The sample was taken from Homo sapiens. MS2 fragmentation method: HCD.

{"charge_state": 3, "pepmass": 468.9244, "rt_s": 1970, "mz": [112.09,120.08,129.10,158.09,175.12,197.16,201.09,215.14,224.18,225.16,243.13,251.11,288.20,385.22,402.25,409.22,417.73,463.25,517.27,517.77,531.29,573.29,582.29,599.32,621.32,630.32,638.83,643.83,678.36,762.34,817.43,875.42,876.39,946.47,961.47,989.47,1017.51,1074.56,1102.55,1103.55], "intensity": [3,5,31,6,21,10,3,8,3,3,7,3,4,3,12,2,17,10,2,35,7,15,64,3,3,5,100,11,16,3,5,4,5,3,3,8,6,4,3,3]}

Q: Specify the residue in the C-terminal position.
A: The residue is arginine (R).

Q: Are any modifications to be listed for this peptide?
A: None to report.

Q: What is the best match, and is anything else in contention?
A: KLEAERFENLR [confident]

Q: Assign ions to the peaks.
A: 112.09 is R-NH3 immonium | 120.08 is F immonium | 158.09 is y1-NH3+ | 175.12 is y1+ | 201.09 is internal EA | 215.14 is internal LE-CO | 224.18 is b2-H2O+ | 225.16 is b2-NH3+ | 243.13 is internal LE | 288.20 is y2+ | 385.22 is y3-NH3+ | 402.25 is y3+ | 409.22 is y6-NH3++ | 417.73 is y6++ | 463.25 is p-NH3+++ | 517.77 is y8++ | 531.29 is y4+ | 573.29 is y9-H2O++ | 582.29 is y9++ | 630.32 is y10-NH3++ | 638.83 is y10++ | 678.36 is y5+ | 817.43 is y6-NH3+ | 946.47 is y7-NH3+ | 1017.51 is y8-NH3+

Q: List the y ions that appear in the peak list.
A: y1, y2, y3, y4, y5, y6, y8, y9 and y10.

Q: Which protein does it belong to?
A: Serine--tRNA ligase, cytoplasmic (SARS1, P49591), residues 123 to 133.

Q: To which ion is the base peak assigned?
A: At m/z 638.83 the ion is y10++, which denotes the last 10 residues (LEAERFENLR), charge 2+.